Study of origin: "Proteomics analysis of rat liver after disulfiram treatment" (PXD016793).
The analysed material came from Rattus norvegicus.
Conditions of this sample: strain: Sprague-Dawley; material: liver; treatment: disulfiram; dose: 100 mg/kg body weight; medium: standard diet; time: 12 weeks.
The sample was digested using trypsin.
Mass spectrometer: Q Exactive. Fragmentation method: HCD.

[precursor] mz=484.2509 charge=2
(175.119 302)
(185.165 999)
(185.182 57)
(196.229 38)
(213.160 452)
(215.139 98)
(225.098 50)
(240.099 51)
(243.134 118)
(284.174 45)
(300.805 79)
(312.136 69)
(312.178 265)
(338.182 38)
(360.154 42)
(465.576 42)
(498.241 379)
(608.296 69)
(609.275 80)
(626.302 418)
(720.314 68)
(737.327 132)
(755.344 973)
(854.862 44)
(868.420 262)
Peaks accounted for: 175.119: y1+ +R | 312.178: y2+ +H | 498.241: y4+ +GE | 626.302: y5+ +Q | 755.344: y6+ +E | 868.420: y7+ +L | 213.160: b2+ +VL | 608.296: y5-H2O+ | 609.275: y5-NH3+ | 737.327: y6-H2O+ | 185.165: a2+ | 215.139: LE-CO internal | 243.134: LE internal
Top candidate: VLEQGEHR [0.99]
Modified residues: none
Error: -1.1 ppm
Intensity explained: 88%
Bonds covered: 6 of 7
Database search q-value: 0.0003
Source protein: 3-hydroxyanthranilate 3,4-dioxygenase (Haao, P46953)
Position in protein: 66-73
Precursor neutral mass: 966.487 Da
Order not fixed by the main ion series: G5-E6